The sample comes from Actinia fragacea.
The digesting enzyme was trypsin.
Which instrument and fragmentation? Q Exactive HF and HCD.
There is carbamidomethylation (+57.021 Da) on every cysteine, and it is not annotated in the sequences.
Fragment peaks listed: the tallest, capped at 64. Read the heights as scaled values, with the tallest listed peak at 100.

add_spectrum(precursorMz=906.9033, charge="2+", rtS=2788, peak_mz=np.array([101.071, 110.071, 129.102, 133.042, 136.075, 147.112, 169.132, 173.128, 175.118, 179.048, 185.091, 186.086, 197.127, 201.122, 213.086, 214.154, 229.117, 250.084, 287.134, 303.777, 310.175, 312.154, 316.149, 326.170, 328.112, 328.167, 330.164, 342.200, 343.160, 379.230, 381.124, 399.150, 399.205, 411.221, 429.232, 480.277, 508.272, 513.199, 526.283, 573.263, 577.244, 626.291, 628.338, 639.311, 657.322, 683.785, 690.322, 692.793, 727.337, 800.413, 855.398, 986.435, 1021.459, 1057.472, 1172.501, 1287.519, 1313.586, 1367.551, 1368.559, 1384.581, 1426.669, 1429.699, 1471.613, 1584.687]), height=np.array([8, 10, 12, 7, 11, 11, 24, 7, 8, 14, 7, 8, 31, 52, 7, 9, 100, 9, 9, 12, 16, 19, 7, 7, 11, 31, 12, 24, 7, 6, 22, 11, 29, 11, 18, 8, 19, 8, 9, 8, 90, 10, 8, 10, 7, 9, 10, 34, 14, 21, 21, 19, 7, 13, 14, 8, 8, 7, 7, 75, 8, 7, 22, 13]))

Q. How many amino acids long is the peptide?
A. 16 amino acid residues.

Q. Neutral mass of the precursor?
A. 1811.792 Da, found by subtracting 1.00728 from the m/z and multiplying the difference by 2.

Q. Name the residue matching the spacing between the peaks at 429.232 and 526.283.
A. With a residue mass of 97.053, proline (P) matches the gap of 97.051.

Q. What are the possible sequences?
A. VELSPDDAMQTNAMYK [99%]

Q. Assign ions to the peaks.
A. {"101.071": "imm. Q", "129.102": "y1-H2O", "136.075": "imm. Y", "147.112": "y1", "185.091": "internal-SP", "186.086": "internal-NA", "201.122": "a2", "213.086": "internal-PD", "229.117": "b2", "287.134": "internal-TNA", "310.175": "y2", "312.154": "internal-ELS-H2O", "328.112": "internal-PDD", "330.164": "internal-ELS", "342.200": "b3", "399.150": "internal-PDDA", "411.221": "b4-H2O", "429.232": "b4", "508.272": "b5-H2O", "526.283": "b5", "626.291": "y5", "683.785": "y12-H2O++", "692.793": "y12++", "727.337": "y6", "855.398": "y7", "986.435": "y8", "1057.472": "y9", "1172.501": "y10", "1287.519": "y11", "1367.551": "y12-NH3", "1368.559": "y12-NH3 M+1", "1384.581": "y12", "1471.613": "y13", "1584.687": "y14"}

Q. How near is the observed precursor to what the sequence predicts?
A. The theoretical m/z is 906.9108, which gives an error of -8.2 ppm.

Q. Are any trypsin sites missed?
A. No, none.

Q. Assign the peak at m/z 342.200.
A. The peak at m/z 342.200 is b3: the first 3 residues (VEL), charge 1+.

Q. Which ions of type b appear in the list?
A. b2, b3, b4 and b5.